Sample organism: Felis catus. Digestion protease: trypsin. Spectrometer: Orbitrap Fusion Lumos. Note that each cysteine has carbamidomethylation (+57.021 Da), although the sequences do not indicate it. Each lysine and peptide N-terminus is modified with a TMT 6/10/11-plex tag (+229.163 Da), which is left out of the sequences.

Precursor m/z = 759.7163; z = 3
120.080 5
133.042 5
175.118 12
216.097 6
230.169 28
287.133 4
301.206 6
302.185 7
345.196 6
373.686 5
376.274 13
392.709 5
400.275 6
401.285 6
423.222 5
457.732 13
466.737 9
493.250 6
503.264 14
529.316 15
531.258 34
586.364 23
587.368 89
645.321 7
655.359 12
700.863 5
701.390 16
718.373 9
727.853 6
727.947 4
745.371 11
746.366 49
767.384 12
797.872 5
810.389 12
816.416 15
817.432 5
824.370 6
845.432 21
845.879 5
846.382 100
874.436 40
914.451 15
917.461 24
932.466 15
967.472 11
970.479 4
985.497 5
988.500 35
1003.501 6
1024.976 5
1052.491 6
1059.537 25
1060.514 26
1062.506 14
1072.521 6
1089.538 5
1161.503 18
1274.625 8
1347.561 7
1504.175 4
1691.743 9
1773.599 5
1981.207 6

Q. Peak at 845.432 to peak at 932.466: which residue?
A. Gap 87.034: serine (S), residue mass 87.032.

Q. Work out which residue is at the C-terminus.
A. Arginine, written R.

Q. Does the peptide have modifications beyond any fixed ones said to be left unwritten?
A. None to report.

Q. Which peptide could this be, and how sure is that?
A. AVEGCVSASQAATDDGQLLR (0.99)

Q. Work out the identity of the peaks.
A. y1 +R = 175.12, y3 +LL = 401.29, y5 +GQ = 586.36, y6 +D = 701.39, y7 +D = 816.42, y8 +T = 917.46, y9 +A = 988.50, y10 +A = 1059.54, y12 +SQ = 1274.63, b1 +A = 301.21, b2 +V = 400.28, b3 +E = 529.32, b5 +GC = 746.37, b6 +V = 845.43, b7 +S = 932.47, b8 +A = 1003.50, b7-H2O = 914.45, b8-H2O = 985.50, b9-H2O = 1072.52, a5 = 718.37, internal ASQ = 287.13, immonium C(cam) = 133.04, whole tag = 230.17

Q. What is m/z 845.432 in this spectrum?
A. m/z 845.432 corresponds to b6, i.e. the first 6 residues (AVEGCV), charge 1+.